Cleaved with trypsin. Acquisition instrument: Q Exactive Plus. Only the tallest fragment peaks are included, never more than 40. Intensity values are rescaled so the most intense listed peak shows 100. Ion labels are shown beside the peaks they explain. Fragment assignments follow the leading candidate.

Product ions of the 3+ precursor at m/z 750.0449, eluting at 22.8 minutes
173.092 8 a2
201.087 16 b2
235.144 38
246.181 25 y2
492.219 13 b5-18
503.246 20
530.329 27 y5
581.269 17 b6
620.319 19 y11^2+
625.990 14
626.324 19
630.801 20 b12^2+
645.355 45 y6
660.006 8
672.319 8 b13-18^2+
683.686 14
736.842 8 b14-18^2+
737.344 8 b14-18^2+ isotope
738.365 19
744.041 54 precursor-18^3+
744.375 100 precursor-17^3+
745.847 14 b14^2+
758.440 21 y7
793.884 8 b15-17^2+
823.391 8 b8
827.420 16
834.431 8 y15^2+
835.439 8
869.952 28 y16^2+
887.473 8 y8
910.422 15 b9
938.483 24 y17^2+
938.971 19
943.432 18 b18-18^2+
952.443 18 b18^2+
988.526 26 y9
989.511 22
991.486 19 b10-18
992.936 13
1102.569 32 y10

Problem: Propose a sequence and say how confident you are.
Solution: EAATHAIESVHNTEIN[Deamidated]GQVVK
P(correct): 0.99